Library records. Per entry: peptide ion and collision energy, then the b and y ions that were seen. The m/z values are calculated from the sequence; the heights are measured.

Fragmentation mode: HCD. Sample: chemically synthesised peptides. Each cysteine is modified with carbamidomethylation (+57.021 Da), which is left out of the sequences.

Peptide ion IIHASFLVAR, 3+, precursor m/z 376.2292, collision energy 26
173.116 (600) (y3^2)
175.119 (1600) (y1)
229.658 (300) (y4^2)
246.156 (4199) (y2)
261.655 (100) (b5^2)
345.224 (10000) (y3)
364.234 (700) (b3)
435.271 (700) (b4)
450.756 (700) (y8^2)
458.309 (2400) (y4)
507.298 (300) (y9^2)
522.303 (1300) (b5)
605.377 (300) (y5)
669.372 (2400) (b6)
692.409 (200) (y6)
763.446 (400) (y7)
782.456 (700) (b7)

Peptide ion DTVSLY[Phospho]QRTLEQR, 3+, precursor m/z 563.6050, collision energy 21
217.082 (1100) (b2)
316.150 (300) (b3)
403.182 (200) (b4)
465.759 (200) (y7^2)
587.274 (1400) (y8^2)
643.816 (1600) (y9^2)
687.332 (10000) (y10^2)
736.867 (4199) (y11^2)

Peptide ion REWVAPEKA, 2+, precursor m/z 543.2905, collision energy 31
218.150 (3000) (y2)
258.145 (200) (y5^2)
286.151 (300) (b2)
321.672 (400) (b5^2)
347.193 (200) (y3)
444.245 (1801) (y4)
472.230 (400) (b3)
515.282 (500) (y5)
571.299 (2300) (b4)
614.351 (2400) (y6)
642.336 (10000) (b5)
739.389 (300) (b6)
868.431 (8101) (b7)

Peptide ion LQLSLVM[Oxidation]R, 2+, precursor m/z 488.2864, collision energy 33
175.119 (4048) (y1)
242.150 (8809) (b2)
267.657 (714) (y4^2)
311.173 (476) (y5^2)
322.154 (1786) (y2)
355.234 (714) (b3)
421.223 (4048) (y3)
534.307 (4880) (y4)
621.339 (4880) (y5)
734.423 (10000) (y6)
862.482 (833) (y7)

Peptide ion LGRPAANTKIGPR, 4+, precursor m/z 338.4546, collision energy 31
171.113 (100) (b2)
175.119 (1899) (y1)
221.642 (200) (y4^2)
272.172 (800) (y2)
285.690 (600) (y5^2)
327.214 (400) (b3)
329.193 (6802) (y3)
336.214 (300) (y6^2)
342.201 (100) (y10^3)
393.235 (400) (y7^2)
413.242 (3799) (y12^3)
424.267 (100) (b4)
428.754 (200) (y8^2)
442.277 (10000) (y4)
455.267 (800) (b9^2)
464.272 (200) (y9^2)
495.304 (400) (b5)
512.799 (500) (y10^2)
540.320 (100) (b11^2)
566.341 (400) (b6)
570.372 (2000) (y5)
671.420 (700) (y6)
680.384 (400) (b7)
785.463 (200) (y7)
856.500 (100) (y8)

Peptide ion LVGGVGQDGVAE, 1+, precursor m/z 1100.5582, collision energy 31
213.160 (2100) (b2)
219.098 (3101) (y2)
270.181 (1600) (b3)
327.203 (10000) (b4)
426.271 (6201) (b5)
483.293 (1899) (b6)
611.351 (3000) (b7)
675.294 (6201) (y7)
726.378 (4099) (b8)
783.400 (4299) (b9)
882.468 (4800) (b10)
888.406 (4600) (y10)